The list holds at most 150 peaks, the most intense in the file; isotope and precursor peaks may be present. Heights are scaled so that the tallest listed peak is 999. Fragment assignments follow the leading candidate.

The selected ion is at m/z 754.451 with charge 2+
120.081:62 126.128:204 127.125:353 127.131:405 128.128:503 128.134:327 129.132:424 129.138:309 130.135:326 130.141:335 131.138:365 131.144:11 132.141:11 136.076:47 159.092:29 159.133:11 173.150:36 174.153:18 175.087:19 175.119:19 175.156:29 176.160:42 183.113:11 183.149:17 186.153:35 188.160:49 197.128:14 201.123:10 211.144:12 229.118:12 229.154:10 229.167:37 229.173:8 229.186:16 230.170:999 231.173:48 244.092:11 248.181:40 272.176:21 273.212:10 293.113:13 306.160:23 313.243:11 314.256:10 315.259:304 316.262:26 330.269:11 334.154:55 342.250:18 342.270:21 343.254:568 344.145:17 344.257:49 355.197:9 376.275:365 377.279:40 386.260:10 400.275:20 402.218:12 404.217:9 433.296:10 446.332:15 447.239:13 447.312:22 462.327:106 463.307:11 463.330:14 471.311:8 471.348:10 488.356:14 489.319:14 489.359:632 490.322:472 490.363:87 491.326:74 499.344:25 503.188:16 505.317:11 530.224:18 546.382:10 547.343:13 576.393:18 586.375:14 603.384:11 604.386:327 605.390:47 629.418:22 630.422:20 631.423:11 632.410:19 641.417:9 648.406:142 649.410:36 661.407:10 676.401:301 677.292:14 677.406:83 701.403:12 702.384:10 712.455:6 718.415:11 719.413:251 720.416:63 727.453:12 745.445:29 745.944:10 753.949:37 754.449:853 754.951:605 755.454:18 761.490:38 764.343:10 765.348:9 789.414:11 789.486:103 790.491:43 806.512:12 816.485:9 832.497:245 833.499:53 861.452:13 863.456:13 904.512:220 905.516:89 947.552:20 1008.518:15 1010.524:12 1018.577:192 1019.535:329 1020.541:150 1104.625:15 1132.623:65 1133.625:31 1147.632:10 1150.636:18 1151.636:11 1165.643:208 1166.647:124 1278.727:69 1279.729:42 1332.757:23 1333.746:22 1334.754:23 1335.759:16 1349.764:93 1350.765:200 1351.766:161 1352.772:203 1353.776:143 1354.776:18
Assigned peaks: 376.275 y1 +K(+229.16), 489.359 y2 +L, 604.386 y3 +D, 719.413 y4 +D, 832.497 y5 +I, 1018.577 y6 +W, 1165.643 y7 +F, 343.254 b1 +(+229.16)-L, 490.322 b2 +F, 676.401 b3 +W, 789.486 b4 +I, 904.512 b5 +D, 1019.535 b6 +D, 1132.623 b7 +L, 471.348 y2-H2O, 586.375 y3-H2O, 701.403 y4-H2O, 702.384 y4-NH3, 1147.632 y7-H2O, 315.259 a1, 462.327 a2, 648.406 a3, 761.490 a4, 1104.625 a7, 745.445 precursor-H2O 2+, 754.449 precursor 2+, 201.123 int(ID-CO), 229.118 int(ID), 306.160 int(FW-CO), 334.154 int(FW), 344.145 int(IDD), 447.239 int(FWI), 530.224 int(WIDD), 120.081 imm(F), 159.092 imm(W), 230.170 cleaved tag, 126.128 tag reporter, 127.125 tag reporter, 127.131 tag reporter, 128.128 tag reporter, 128.134 tag reporter, 129.132 tag reporter, 129.138 tag reporter, 130.135 tag reporter, 130.141 tag reporter, 131.138 tag reporter, 131.144 tag reporter, 132.141 tag reporter iso1, 231.173 cleaved tag iso1, 316.262 a1 iso1, 344.257 b1 iso1, 377.279 y1 iso1, 463.330 a2 iso1, 490.363 y2 iso1, 491.326 b2 iso1, 605.390 y3 iso1, 649.410 a3 iso1, 677.406 b3 iso1, 720.416 y4 iso1, 745.944 precursor-H2O 2+ iso1, 754.951 precursor 2+ iso1, 755.454 precursor 2+ iso2, 790.491 b4 iso1, 833.499 y5 iso1, 905.516 b5 iso1, 1020.541 b6 iso1, 1133.625 b7 iso1, 1166.647 y7 iso1
Best candidate: (+229.16)-LFWIDDLK(+229.16) (confident, 99%)
Modified residues: a TMT 6/10/11-plex tag on the N-terminus and a TMT 6/10/11-plex tag on K8
Elemental formula: C68[13C]8H116N12[15N]2O17
Intensity explained: 85%
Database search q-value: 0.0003
Organism: Drosophila melanogaster
Stretches of unproven order: none

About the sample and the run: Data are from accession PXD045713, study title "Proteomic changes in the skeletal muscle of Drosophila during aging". In terms of species, the sample is from Drosophila melanogaster. Experimental condition: run type: fraction series; strain: w1118; material: thorax (skeletal muscle), male; mixed conditions: age 1 week and 8 weeks; fraction: 14. For digestion, trypsin was used. MS instrument: Orbitrap Fusion | fragmentation: HCD.